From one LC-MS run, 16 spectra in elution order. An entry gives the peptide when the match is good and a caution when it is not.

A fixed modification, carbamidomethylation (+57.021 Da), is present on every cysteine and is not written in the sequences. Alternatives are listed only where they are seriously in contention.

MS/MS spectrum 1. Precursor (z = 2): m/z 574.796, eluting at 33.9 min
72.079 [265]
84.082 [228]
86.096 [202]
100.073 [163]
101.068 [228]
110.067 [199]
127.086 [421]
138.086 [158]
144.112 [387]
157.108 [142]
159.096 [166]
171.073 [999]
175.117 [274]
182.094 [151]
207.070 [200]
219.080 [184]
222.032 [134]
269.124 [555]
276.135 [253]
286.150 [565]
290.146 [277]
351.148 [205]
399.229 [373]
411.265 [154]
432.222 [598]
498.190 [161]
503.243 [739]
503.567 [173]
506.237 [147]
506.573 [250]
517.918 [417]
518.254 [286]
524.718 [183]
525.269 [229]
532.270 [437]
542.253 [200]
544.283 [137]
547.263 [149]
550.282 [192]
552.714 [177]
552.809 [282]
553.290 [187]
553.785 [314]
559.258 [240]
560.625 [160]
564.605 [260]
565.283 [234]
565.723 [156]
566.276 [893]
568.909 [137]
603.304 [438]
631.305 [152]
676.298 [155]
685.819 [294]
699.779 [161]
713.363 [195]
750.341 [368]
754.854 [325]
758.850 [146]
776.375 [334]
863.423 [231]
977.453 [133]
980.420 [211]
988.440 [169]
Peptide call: K[+43.0058]NLM[+15.9949]AIEDR
Est. probability: 90%
Formula: C46H81N15O17S
Peak identities:
ion	m/z
y1	175.117
y2	290.146
y4	532.270
y5	603.304
y6	750.341
y7	863.423
y7^2	432.222
y8	977.453
b2	286.150
b3	399.229
y1-H2O	157.108
b2-NH3	269.124
b6-NH3	713.363
a1	144.112
precursor-NH3^2	566.276
Imm-L/I	86.096

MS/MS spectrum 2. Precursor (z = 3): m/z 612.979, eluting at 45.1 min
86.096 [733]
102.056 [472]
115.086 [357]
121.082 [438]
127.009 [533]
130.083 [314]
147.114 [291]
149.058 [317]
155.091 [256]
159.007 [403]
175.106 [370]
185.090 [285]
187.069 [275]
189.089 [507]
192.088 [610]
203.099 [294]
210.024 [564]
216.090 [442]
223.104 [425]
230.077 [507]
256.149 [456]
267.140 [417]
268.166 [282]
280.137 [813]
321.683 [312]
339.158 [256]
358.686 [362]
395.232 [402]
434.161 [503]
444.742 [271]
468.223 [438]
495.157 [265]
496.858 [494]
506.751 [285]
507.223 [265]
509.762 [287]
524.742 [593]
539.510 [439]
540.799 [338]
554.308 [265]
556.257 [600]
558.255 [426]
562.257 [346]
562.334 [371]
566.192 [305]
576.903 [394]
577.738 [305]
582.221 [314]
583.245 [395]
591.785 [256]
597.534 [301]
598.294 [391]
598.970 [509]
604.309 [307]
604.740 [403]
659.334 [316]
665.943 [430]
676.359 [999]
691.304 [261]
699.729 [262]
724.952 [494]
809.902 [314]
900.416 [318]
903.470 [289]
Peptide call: unassigned

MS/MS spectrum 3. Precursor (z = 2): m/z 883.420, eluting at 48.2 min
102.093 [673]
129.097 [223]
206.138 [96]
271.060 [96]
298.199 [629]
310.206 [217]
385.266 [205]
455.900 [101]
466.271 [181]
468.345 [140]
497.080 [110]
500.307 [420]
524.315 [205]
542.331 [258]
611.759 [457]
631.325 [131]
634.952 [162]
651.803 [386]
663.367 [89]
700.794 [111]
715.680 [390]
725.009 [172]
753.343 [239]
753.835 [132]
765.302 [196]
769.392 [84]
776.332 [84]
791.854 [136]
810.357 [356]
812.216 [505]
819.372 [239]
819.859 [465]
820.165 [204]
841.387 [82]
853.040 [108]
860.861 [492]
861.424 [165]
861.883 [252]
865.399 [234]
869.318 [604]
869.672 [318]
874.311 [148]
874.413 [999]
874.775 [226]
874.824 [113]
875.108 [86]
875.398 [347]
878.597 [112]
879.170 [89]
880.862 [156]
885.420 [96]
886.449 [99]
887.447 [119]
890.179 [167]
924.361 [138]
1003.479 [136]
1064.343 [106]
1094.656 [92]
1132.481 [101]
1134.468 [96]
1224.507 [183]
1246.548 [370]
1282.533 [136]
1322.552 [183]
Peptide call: unknown

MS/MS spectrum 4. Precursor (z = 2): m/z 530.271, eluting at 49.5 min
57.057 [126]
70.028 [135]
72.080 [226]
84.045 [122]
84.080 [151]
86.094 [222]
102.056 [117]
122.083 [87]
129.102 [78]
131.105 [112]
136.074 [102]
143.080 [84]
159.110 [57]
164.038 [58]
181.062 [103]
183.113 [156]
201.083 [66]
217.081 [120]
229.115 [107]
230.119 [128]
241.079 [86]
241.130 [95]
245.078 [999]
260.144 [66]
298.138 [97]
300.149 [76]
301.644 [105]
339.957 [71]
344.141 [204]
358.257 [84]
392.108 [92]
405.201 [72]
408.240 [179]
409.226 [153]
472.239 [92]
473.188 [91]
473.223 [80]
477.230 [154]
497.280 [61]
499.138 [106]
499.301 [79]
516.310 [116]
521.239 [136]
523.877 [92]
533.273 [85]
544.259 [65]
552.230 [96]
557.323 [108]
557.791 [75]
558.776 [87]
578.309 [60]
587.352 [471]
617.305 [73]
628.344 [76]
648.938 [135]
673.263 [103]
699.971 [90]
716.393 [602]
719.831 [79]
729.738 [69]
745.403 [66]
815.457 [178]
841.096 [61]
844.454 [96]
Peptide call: N[+0.9840]EVEADLIR
Est. probability: 95%
Formula: C44H74N12O18
Peak identities:
ion	m/z
y4	516.310
y5	587.352
y6	716.393
y7	815.457
y7^2	408.240
b2	245.078
b3	344.141
b4	473.188
a2	217.081
Imm-V	72.080
Imm-E-H2O	84.045
Imm-L/I	86.094
Imm-E	102.056

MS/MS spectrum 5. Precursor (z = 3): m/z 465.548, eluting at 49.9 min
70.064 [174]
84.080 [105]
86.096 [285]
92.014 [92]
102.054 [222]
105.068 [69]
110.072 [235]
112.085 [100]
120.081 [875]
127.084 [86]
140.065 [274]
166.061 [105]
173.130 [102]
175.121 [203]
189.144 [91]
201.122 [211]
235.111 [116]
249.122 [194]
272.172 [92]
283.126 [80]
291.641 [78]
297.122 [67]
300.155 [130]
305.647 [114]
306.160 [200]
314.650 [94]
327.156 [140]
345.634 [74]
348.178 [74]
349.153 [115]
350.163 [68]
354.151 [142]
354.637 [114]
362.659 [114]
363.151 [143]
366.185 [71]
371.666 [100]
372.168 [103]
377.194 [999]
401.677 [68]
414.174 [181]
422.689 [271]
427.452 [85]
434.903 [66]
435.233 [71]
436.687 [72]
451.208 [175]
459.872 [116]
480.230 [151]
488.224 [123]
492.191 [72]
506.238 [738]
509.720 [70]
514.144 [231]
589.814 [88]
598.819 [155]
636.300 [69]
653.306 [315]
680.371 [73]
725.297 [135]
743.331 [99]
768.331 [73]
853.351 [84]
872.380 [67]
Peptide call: [+43.0058]-GKHNFDFEAMR
Est. probability: 70%
Could also be: GK[+43.0058]HNFDFEAMR (prob. 20%)
Peak identities (best match):
ion	m/z
y1	175.121
y2	306.160
y3	377.194
y4	506.238
y5	653.306
y5^2	327.156
y6	768.331
b3	366.185
b4	480.230
b6^2	371.666
b8^2	509.720
y4-H2O	488.224
b3-H2O	348.178
b6-NH3	725.297
b6-H2O^2	362.659
b6-NH3^2	363.151
b7-NH3^2	436.687
precursor-NH3^3	459.872
Imm-K-NH3	84.080
Imm-E	102.054
Imm-H	110.072
Imm-F	120.081

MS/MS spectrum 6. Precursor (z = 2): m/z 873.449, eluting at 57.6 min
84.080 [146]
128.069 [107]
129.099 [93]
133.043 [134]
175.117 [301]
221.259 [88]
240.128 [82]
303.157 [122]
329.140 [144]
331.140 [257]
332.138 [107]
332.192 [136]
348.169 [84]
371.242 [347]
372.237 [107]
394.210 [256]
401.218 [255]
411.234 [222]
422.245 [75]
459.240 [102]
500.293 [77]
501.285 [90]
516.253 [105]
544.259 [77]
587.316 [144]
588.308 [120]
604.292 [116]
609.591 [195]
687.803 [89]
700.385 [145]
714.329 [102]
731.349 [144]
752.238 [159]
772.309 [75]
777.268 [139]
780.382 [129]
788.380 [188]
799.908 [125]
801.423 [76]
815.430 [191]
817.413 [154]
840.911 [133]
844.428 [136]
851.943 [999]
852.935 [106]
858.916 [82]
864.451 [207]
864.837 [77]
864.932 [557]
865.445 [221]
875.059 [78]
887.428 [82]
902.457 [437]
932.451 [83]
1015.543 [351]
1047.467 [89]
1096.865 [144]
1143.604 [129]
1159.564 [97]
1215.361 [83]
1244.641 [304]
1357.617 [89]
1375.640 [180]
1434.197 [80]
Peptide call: LGCK[+43.0058]TQLSDLSEPVR
Est. probability: 85%
Formula: C72H124N22O26S
Peak identities:
ion	m/z
y1	175.117
y3	371.242
y5	587.316
y6	700.385
y7	815.430
y8	902.457
y9	1015.543
y10	1143.604
y11	1244.641
y13^2	788.380
b3	331.140
b6	731.349
b7	844.428
b10	1159.564
b12	1375.640
b6-NH3	714.329
b12-H2O	1357.617
precursor-H2O^2	864.451
precursor-NH3^2	864.932
int. CK[+43.0058]	332.138
Imm-C(cam)	133.043

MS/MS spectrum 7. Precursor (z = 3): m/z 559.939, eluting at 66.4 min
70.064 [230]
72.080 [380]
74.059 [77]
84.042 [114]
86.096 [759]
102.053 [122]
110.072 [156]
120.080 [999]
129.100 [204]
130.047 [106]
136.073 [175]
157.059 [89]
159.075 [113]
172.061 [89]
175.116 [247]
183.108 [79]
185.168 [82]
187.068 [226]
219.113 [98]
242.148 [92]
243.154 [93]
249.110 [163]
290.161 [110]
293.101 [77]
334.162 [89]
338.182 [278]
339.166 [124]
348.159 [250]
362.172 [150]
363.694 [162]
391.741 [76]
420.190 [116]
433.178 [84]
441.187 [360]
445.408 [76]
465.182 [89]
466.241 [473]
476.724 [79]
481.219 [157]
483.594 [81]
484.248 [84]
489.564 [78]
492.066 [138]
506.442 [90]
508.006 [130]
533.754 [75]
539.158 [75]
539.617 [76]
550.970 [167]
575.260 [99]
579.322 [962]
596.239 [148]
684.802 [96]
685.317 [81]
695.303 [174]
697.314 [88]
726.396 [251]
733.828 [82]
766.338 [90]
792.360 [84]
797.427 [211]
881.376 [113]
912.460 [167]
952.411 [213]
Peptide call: DGHK[+43.0058]DVADAFLQYR
Est. probability: 75%
Could also be: [+43.0058]-DGHKDVADAFLQYR (prob. 10%)
Peak identities (best match):
ion	m/z
y1	175.116
y2	338.182
y3	466.241
y4	579.322
y4^2	290.161
y5	726.396
y5^2	363.694
y6	797.427
y7	912.460
b4	481.219
b5	596.239
b6	695.303
b6^2	348.159
b7	766.338
b8	881.376
b8^2	441.187
b9	952.411
int. AF	219.113
int. LQ	242.148
Imm-V	72.080
Imm-L/I	86.096
Imm-H	110.072
Imm-F	120.080
Imm-Y	136.073

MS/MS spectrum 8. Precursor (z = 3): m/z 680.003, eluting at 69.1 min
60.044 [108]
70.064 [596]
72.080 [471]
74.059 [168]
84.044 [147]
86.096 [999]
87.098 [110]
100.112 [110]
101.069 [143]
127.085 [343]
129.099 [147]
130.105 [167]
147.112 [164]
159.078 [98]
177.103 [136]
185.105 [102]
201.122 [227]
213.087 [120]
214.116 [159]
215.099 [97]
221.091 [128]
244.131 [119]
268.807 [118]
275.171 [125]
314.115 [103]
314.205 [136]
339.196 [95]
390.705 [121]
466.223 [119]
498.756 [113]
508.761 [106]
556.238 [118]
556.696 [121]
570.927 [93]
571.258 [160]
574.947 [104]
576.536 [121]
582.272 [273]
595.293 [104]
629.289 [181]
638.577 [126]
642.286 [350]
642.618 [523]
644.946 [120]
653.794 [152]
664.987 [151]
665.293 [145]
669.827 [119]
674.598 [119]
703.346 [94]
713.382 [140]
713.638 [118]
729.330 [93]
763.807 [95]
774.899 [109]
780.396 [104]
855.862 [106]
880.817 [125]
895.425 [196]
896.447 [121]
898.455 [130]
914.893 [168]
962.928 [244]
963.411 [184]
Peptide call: EKVDQIVDSGADVVFCQK as its M+1 isotope
Est. probability: 25%
Peak identities:
ion	m/z
y1	147.112
y1^2	74.059
y2	275.171
y4	582.272
y6	780.396
y6^2	390.705
y7	895.425
b6	713.382
b12^2	629.289
y12-H2O^2	653.794
b3-H2O	339.196
b9-H2O^2	498.756
b13-H2O^2	669.827
Imm-S	60.044
Imm-V	72.080
Imm-E-H2O	84.044
Imm-L/I	86.096
Imm-Q	101.069
Imm-L/I iso1	87.098

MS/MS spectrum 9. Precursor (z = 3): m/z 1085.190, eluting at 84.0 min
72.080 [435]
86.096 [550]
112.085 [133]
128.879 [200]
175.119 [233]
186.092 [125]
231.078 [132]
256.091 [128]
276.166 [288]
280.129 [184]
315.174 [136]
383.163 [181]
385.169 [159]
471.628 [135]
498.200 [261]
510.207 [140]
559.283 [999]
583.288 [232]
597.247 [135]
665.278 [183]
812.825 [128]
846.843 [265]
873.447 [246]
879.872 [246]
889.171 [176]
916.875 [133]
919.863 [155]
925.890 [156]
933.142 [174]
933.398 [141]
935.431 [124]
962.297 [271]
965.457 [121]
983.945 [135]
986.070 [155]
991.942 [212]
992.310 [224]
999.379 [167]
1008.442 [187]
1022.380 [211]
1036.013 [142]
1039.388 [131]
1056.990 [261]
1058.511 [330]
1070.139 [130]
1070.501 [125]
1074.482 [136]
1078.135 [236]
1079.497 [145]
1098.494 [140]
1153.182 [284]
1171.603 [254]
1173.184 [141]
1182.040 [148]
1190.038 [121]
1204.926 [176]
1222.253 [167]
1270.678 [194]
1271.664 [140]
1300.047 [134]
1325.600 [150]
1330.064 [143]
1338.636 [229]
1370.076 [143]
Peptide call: DSHPDLTGGDAEDALESTGIVLNANTVPGETR as its M+2 isotope
Est. probability: 90%
Formula: C134H215N39O55
Peak identities:
ion	m/z
y1	175.119
y2	276.166
y5	559.283
y8	873.447
y10	1058.511
y11	1171.603
y12	1270.678
b6	665.278
b10^2	498.200
b24^2	1190.038
b17-H2O^2	846.843
b19-H2O^2	925.890
b27-NH3^2	1338.636
int. PGET	385.169
Imm-V	72.080
Imm-L/I	86.096
Imm-R-NH3	112.085

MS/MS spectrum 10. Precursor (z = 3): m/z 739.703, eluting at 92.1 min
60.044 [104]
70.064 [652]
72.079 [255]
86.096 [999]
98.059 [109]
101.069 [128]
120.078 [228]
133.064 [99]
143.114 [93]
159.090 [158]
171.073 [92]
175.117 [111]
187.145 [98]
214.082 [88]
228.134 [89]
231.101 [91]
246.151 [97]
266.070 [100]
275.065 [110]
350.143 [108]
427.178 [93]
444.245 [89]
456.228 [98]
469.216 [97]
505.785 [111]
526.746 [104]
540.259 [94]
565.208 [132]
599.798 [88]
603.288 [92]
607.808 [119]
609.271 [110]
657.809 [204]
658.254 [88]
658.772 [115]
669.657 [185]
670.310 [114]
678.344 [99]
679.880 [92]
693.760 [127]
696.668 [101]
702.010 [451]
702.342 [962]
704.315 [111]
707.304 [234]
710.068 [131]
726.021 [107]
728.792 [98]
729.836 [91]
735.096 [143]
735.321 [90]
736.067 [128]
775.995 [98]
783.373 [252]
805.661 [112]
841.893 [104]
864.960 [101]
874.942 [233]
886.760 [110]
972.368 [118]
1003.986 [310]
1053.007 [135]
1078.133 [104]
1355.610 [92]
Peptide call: LPEEAIHLFDAATGEALQNR and a sodium ion in place of a proton (+21.982 Da), position not fixed by the fragments
Est. probability: 40%
Peak identities:
ion	m/z
y12^2	657.809
y16^2	874.942
y18^2	1003.986
y18^3	669.657
y19^3	702.010
Imm-P	70.064
Imm-L/I	86.096
y19^3 iso1	702.342

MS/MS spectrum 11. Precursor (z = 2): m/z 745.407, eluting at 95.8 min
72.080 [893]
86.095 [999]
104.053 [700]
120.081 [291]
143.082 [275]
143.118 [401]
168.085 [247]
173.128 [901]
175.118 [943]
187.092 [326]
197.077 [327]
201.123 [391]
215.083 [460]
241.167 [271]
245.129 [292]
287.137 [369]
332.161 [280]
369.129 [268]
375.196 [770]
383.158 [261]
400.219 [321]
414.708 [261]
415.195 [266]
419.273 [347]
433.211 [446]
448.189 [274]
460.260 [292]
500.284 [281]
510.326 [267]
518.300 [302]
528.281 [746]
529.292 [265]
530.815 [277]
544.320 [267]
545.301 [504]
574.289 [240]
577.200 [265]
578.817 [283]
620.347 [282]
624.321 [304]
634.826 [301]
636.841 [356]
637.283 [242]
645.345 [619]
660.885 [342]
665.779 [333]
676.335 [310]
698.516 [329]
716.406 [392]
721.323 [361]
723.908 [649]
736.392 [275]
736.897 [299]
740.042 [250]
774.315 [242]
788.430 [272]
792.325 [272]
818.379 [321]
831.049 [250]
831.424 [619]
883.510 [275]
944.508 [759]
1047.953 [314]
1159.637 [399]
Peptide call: SLMTLLDK[+43.0058]GLAER
Est. probability: 90%
Formula: C63H112N18O21S
Peak identities:
ion	m/z
y1	175.118
y3	375.196
y5	545.301
y6	716.406
y7	831.424
y8	944.508
y9^2	529.292
y11^2	645.345
b2	201.123
b3	332.161
b4	433.211
y2-NH3	287.137
y11-NH3^2	636.841
b4-H2O	415.195
b5-H2O	528.281
a2	173.128
precursor-H2O^2	736.392
precursor-NH3^2	736.897
int. LM	245.129
int. LDK[+43.0058]	400.219
Imm-L/I	86.095
Imm-M	104.053

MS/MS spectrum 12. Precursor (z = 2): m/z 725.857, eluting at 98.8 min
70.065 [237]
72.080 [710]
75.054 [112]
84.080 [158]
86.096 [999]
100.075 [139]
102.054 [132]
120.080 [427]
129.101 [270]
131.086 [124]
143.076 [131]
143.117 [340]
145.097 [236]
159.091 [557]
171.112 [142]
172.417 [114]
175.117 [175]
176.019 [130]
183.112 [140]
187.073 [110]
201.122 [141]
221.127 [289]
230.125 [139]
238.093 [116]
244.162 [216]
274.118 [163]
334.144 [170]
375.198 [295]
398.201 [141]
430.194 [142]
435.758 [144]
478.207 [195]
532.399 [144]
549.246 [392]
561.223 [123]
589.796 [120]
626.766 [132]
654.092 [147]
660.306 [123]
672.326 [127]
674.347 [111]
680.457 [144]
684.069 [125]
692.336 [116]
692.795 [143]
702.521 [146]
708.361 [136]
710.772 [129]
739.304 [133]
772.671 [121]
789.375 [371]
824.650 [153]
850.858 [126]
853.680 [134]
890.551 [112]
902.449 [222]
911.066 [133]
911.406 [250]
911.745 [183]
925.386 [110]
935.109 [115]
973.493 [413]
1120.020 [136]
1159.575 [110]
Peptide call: [+43.0058]-TFWALDADLAER
Est. probability: 90%
Formula: C65H95N17O21
Peak identities:
ion	m/z
y1	175.117
y3	375.198
y6	674.347
y7	789.375
y8	902.449
y9	973.493
y10	1159.575
b3	478.207
b4	549.246
b2-H2O	274.118
Imm-L/I	86.096
Imm-E	102.054
Imm-F	120.080
Imm-W	159.091

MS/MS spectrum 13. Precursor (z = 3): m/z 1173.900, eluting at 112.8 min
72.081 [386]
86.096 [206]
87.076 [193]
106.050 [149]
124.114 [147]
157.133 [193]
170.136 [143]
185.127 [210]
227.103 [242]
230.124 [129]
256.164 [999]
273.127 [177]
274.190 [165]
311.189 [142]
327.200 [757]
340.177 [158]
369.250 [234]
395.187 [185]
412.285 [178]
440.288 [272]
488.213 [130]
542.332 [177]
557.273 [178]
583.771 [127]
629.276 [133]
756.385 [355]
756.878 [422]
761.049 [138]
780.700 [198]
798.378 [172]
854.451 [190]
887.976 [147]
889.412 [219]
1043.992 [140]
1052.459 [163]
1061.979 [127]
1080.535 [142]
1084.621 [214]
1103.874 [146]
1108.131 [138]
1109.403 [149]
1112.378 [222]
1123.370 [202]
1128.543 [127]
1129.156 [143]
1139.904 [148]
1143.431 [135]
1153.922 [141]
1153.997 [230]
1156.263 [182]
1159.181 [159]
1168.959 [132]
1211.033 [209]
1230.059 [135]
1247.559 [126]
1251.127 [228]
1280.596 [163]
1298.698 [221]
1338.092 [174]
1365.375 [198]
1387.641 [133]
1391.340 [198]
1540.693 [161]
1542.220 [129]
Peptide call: not identified

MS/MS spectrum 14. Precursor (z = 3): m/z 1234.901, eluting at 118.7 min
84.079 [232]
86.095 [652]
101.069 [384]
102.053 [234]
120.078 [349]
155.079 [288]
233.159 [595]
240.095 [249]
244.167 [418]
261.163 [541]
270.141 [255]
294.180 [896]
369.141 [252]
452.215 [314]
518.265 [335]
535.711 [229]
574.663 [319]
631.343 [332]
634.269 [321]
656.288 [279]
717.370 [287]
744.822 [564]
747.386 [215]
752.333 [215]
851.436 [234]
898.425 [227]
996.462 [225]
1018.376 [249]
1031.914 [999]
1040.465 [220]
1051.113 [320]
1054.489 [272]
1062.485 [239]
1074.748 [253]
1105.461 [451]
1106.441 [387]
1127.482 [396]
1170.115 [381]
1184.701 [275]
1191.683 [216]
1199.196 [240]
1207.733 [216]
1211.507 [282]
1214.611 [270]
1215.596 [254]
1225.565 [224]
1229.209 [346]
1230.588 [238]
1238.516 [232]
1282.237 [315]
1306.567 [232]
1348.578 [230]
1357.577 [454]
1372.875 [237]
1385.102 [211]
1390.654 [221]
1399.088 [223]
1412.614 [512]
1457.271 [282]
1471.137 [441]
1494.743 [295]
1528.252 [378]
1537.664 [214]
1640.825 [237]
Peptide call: LFEQLMTAGTGVSDSPSMGDFPDLGSMSLQTAVFK + a calcium ion in place of two protons (+37.947 Da) (site open)
Est. probability: 40%
Peak identities:
ion	m/z
y2	294.180
y14^2	747.386
y15	1640.825
y27^2	1385.102
y29^2	1471.137
b2	261.163
b4	518.265
b5	631.343
y17-NH3^2	898.425
precursor-NH3^3	1229.209
Imm-L/I	86.095
Imm-E	102.053

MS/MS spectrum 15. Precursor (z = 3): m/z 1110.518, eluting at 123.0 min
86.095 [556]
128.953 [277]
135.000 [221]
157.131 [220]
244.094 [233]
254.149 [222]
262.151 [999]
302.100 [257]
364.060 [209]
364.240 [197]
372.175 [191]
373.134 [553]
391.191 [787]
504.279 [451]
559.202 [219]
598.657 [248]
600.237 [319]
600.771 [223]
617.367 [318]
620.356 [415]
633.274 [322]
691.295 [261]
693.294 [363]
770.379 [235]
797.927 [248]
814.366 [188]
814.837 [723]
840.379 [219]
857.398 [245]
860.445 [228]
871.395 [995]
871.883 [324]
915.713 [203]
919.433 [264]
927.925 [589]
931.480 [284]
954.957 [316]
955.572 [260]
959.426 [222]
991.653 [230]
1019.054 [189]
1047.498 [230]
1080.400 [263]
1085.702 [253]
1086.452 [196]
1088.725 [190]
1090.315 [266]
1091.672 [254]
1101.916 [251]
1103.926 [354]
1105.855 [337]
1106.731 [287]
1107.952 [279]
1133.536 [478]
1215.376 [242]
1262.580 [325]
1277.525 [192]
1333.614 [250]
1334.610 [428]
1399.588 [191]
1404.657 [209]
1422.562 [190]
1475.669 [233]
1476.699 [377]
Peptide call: [+43.0058]-AEEIRQDGQEQADDIIAAAESDAENILESR
Est. probability: 90%
Formula: C134H217N41O58
Peak identities:
ion	m/z
y2	262.151
y3	391.191
y4	504.279
y5	617.367
y7	860.445
y8	931.480
y10	1133.536
y11	1262.580
y12	1333.614
y13	1404.657
y14	1475.669
b2	244.094
b3	373.134
b6	770.379
b14^2	814.837
b15^2	871.395
b16^2	927.925
b12-NH3^2	691.295
int. ADD	302.100
int. EEI	372.175
Imm-L/I	86.095

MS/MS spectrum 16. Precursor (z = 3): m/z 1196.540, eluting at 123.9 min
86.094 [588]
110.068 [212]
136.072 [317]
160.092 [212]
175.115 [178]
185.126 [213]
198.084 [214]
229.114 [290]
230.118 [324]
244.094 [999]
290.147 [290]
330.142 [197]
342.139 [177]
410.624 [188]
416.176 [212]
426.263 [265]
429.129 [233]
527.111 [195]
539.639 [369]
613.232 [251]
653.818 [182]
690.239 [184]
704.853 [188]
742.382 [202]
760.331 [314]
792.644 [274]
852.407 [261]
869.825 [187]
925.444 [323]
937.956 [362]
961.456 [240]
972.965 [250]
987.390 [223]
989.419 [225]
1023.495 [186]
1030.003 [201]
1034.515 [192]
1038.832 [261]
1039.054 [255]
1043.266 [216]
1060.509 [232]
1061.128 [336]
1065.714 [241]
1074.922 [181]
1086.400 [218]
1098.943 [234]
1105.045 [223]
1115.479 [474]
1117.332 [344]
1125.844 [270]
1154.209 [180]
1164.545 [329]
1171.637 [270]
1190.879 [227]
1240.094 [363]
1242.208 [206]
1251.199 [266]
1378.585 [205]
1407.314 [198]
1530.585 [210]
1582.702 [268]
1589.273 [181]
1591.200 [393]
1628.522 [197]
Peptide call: NEYPEMDESFDYPVFHYTQLVETLVNDDR, carrying a sodium ion in place of a proton (+21.982 Da) at an undetermined site
Est. probability: 40%
Peak identities:
ion	m/z
y2	290.147
y8	961.456
y9	1060.509
y15^2	925.444
y18^2	1105.045
y26^2	1591.200
b2	244.094
b22^2	1378.585
y26-NH3^2	1582.702
Imm-L/I	86.094

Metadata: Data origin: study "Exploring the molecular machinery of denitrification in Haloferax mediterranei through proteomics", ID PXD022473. Taxon: Haloferax mediterranei ATCC 33500. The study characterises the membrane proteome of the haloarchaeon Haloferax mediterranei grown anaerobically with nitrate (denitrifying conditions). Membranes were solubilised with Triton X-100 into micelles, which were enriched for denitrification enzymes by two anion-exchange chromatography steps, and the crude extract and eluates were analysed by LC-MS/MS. Sample details: strain: R-4 (ATCC 33500); material: membrane fraction (detergent micelles); genotype: wild type; treatment: anaerobic with 50 mM nitrate (denitrifying); time: 6 days anaerobic incubation; medium: 20% salt water with 0.5% yeast extract; extract: Triton X-100 solubilised membrane proteins; method: reversed-phase peptide LC, positive ESI QTOF, Auto MS/MS. Peptides were produced with trypsin as the protease. The fragments were produced by CID.